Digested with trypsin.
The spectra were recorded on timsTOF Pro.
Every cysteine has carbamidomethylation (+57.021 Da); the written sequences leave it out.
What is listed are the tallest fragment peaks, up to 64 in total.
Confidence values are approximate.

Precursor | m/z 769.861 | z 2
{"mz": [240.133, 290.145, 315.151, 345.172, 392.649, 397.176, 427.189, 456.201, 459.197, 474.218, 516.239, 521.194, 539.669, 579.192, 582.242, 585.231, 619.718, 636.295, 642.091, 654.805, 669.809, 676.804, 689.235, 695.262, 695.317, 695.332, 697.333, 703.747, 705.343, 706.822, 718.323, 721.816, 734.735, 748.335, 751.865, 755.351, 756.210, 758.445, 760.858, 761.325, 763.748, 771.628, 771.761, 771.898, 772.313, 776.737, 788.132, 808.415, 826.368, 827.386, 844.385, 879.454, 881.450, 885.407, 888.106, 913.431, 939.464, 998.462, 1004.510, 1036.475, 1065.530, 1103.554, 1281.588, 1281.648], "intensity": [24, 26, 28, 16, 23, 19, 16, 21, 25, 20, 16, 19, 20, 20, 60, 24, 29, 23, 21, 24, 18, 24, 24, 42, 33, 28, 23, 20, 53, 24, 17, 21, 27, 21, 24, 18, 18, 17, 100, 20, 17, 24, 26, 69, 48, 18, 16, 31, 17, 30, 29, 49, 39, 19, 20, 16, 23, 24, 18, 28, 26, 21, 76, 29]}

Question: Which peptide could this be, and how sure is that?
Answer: {"EKSEGEALLYEDR": 0.99}

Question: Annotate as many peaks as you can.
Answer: 240.133 -> b2-H2O; 290.145 -> y2; 345.172 -> b3; 456.201 -> b4-H2O; 474.218 -> b4; 582.242 -> y4; 695.332 -> y5; 705.343 -> y12 2+; 760.858 -> parent-H2O 2+; 808.415 -> y6; 879.454 -> y7; 939.464 -> b9-H2O; 1065.530 -> y9; 1281.588 -> y11

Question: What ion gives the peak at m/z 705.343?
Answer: Ion: y12 2+. m/z: 705.343. Corresponds to the last 12 residues (KSEGEALLYEDR), charge 2+.

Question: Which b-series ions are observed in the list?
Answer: b3 and b4.

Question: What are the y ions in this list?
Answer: y2, y4, y5, y6, y7, y9, y11 and y12.